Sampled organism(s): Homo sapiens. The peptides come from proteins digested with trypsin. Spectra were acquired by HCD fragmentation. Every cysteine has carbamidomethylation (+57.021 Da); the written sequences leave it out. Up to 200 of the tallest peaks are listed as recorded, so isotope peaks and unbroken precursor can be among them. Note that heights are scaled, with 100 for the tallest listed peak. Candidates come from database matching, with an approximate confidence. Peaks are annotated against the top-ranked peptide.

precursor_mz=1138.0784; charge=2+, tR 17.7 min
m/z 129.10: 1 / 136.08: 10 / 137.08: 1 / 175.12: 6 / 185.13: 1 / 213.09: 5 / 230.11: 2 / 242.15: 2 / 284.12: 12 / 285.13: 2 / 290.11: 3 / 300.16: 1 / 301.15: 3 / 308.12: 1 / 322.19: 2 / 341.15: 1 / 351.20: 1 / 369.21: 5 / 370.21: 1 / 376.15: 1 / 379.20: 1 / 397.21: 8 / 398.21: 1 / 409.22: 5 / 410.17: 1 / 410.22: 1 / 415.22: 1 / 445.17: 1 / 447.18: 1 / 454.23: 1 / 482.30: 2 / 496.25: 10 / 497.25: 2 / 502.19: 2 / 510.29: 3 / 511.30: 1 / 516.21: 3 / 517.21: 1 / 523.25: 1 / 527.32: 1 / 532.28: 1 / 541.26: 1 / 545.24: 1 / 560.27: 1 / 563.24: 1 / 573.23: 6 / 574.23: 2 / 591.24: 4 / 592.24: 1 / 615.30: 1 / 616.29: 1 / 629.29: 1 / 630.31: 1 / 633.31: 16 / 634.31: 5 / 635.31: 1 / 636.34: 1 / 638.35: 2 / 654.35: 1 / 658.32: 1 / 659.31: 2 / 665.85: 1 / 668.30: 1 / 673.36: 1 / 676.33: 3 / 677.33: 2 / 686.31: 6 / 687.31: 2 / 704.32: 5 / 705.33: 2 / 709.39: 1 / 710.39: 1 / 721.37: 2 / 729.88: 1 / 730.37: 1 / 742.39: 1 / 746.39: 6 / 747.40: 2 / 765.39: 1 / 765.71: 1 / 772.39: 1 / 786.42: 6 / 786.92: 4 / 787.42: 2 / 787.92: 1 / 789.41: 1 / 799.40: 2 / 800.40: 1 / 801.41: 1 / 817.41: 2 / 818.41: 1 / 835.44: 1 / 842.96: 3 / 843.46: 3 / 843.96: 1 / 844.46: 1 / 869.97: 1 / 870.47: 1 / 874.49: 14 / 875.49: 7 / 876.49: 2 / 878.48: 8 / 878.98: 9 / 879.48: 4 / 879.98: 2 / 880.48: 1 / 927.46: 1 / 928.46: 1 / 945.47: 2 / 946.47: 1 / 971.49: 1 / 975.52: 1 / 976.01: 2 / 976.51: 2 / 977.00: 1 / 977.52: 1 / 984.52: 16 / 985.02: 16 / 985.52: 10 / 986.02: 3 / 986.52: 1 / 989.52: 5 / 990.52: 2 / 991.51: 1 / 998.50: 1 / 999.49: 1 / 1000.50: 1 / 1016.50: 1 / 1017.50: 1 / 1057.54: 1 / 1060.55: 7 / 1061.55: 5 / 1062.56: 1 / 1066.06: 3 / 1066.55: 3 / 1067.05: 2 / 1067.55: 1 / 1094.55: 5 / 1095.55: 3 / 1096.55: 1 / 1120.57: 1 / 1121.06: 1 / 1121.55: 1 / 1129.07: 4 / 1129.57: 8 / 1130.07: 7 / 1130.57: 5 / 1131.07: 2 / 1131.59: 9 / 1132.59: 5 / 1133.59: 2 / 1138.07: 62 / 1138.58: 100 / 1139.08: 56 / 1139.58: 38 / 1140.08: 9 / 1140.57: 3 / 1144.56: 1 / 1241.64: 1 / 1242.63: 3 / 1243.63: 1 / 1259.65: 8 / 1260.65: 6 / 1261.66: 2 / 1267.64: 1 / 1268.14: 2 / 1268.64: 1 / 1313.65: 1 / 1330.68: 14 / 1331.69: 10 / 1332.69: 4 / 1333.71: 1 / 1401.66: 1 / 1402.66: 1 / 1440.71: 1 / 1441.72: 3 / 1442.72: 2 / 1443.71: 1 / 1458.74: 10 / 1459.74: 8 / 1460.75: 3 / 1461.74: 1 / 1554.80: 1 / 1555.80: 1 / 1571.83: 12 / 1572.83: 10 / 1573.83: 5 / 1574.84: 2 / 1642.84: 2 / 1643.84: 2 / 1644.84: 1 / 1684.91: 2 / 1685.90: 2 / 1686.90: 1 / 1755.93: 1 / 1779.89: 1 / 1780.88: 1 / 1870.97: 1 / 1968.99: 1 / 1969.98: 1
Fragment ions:
ion	m/z
Imm-Y	136.08
Imm-Y 13C	137.08
y(1)	175.12
int(AI)	185.13
int(PD)	213.09
int(LQ)	242.15
int(PDA)	284.12
int(PDA) 13C	285.13
b(3)-18	290.11
b(3)	308.12
y(2)	322.19
int(YPD)	376.15
int(PDAI)	397.21
int(PDAI) 13C	398.21
y(3)	409.22
y(3) 13C	410.22
int(YPDA)	447.18
y(4)	496.25
y(4) 13C	497.25
b(5)-18	502.19
int(PDAIL)	510.29
int(PDAIL) 13C	511.30
a(6)	563.24
b(6)-18	573.23
b(6)-18 13C	574.23
b(6)	591.24
b(6) 13C	592.24
y(5)-18	615.30
y(5)	633.31
y(5) 13C	634.31
y(5) 13C2	635.31
int(PDAILQ)	638.35
y(12)^2+	665.85
a(7)	676.33
a(7) 13C	677.33
b(7)-18	686.31
b(7)-18 13C	687.31
b(7)	704.32
b(7) 13C	705.33
y(13)-17^2+	721.37
y(13)^2+	729.88
y(6)	746.39
y(6) 13C	747.40
b(15)^2+	765.39
y(14)^2+	786.42
y(14)^2+ 13C	786.92
y(14)^2+ 13C2	787.42
y(14)^2+ 13C3	787.92
a(8)	789.41
b(8)-18	799.40
b(8)-18 13C	800.40
b(8)-18 13C2	801.41
b(8)	817.41
b(8) 13C	818.41
y(15)^2+	842.96
y(15)^2+ 13C	843.46
y(15)^2+ 13C2	843.96
y(15)^2+ 13C3	844.46
y(16)-17^2+	869.97
y(16)-17^2+ 13C	870.47
y(7)	874.49
y(7) 13C	875.49
y(7) 13C2	876.49
y(16)^2+	878.48
y(16)^2+ 13C	878.98
y(16)^2+ 13C2	879.48
y(16)^2+ 13C3	879.98
b(9)-18	927.46
b(9)	945.47
b(9) 13C	946.47
y(18)-17^2+	976.01
y(18)-17^2+ 13C	976.51
y(18)^2+	984.52
y(18)^2+ 13C	985.02
y(18)^2+ 13C2	985.52
y(18)^2+ 13C3	986.02
y(8)	989.52
y(8) 13C	990.52
b(10)-18	998.50
b(10)-18 13C	999.49
b(10)-18 13C2	1000.50
b(10)	1016.50
b(10) 13C	1017.50
y(19)-17^2+	1057.54
y(9)	1060.55
y(9) 13C	1061.55
y(9) 13C2	1062.56
y(19)^2+	1066.06
y(19)^2+ 13C	1066.55
y(19)^2+ 13C2	1067.05
y(19)^2+ 13C3	1067.55
precursor-18^2+	1129.07
precursor-17^2+	1129.57
precursor-17^2+ 13C	1130.07
precursor-17^2+ 13C2	1130.57
precursor-17^2+ 13C3	1131.07
y(10)	1131.59
y(10) 13C	1132.59
y(10) 13C2	1133.59
precursor^2+	1138.07
precursor^2+ 13C	1138.58
precursor^2+ 13C2	1139.08
precursor^2+ 13C3	1139.58
b(11)	1144.56
y(11)-18	1241.64
y(11)-17	1242.63
y(11)-17 13C	1243.63
y(11)	1259.65
y(11) 13C	1260.65
y(11) 13C2	1261.66
y(12)-17	1313.65
y(12)	1330.68
y(12) 13C	1331.69
y(12) 13C2	1332.69
b(14)	1401.66
b(14) 13C	1402.66
y(13)-17	1441.72
y(13)-17 13C	1442.72
y(13)	1458.74
y(13) 13C	1459.74
y(13) 13C2	1460.75
y(13) 13C3	1461.74
y(14)-17	1554.80
y(14)-17 13C	1555.80
y(14)	1571.83
y(14) 13C	1572.83
y(14) 13C2	1573.83
y(14) 13C3	1574.84
b(16)	1642.84
b(16) 13C	1643.84
b(16) 13C2	1644.84
y(15)	1684.91
y(15) 13C	1685.90
y(15) 13C2	1686.90
b(17)	1779.89
b(17) 13C	1780.88
y(17)	1870.97
Best hit: GSYPDAILQAQAADKIHSSFR (prob. 0.99)
Chemical formula: C100H155N29O32
Calculated mass: 2274.1393 Da
Error: +1.3 ppm
Matched intensity: 89%
Backbone bonds with an ion: 19 of 20
Source protein: Plasminogen activator inhibitor 2 (SERPINB2, P05120)
Location: 88-108
Protein's organism: Homo sapiens
Measured neutral mass: 2274.142 Da